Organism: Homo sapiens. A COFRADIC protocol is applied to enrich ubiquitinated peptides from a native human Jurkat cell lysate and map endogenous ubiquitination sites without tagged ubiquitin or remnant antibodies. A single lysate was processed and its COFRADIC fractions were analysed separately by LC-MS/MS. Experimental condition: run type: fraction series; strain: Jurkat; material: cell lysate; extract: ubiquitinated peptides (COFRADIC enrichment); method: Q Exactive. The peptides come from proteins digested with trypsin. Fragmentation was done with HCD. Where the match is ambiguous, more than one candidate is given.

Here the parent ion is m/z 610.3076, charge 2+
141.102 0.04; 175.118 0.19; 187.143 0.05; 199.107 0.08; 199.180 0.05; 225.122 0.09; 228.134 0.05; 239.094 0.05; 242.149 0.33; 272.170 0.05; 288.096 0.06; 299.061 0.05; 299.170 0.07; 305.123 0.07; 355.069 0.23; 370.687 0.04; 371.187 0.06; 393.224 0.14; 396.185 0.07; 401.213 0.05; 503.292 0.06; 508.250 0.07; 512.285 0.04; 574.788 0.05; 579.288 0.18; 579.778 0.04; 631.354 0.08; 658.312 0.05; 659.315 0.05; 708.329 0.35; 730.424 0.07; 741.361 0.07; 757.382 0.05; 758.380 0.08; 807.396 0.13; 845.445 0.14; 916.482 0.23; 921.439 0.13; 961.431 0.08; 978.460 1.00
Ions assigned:
* 175.118 = y1
* 393.224 = y3
* 508.250 = y4
* 579.288 = y5
* 708.329 = y6
* 807.396 = y7
* 921.439 = y8
* 978.460 = y9
* 242.149 = b2
* 299.170 = b3
* 512.285 = b5
* 961.431 = y9-NH3
* 225.122 = b2-NH3
* 396.185 = b4-NH3
Top candidate: (ac)-AKGNVEADAFR (0.95)
Modifications: acetylation on the N-terminus; Share of listed intensity explained: 60%; Bond coverage: 8 of 10; Protein match: F-box only protein 22 (FBXO22, Q8NEZ5); Residues: 336-346; Observed mass: 1218.601 Da; Residues the ladder does not order: A1-K2, A9-F10